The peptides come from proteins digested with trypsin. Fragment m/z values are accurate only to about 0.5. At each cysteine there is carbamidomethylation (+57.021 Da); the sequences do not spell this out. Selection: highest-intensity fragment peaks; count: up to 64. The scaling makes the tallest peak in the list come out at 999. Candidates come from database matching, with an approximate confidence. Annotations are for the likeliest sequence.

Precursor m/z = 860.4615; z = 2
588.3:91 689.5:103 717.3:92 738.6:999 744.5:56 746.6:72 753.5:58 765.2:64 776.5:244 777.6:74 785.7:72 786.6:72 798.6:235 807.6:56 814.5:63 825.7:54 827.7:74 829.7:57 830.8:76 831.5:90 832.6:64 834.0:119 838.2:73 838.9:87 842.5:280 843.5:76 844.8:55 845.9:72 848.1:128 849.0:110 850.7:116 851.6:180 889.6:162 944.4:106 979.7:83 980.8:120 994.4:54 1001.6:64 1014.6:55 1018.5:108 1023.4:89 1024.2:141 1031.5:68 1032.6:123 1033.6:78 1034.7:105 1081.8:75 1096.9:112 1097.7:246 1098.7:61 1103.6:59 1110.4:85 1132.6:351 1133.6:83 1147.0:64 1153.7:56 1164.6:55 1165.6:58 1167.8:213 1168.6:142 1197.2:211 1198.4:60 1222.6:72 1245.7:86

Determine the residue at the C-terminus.
Lysine, symbol K.

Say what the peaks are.
588.3 is b5 or y6, 689.5 is y7, 753.5 is y14²⁺, 776.5 is y8, 777.6 is y8 M+1, 814.5 is b7-NH3, 831.5 is b7, 851.6 is p-H2O²⁺, 889.6 is y9, 944.4 is b8, 1001.6 is y10-NH3, 1014.6 is b9-NH3, 1018.5 is y10, 1031.5 is b9, 1132.6 is y11, 1133.6 is y11 M+1, 1245.7 is y12

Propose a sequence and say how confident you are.
LTEMINELSTALTGVK
Reliability: very high, 99%

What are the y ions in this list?
y7, y8, y9, y10, y11, y12 and y14.

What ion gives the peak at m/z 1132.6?
The signal at m/z 1132.6 corresponds to y11, namely the last 11 residues (NELSTALTGVK), charge 1+.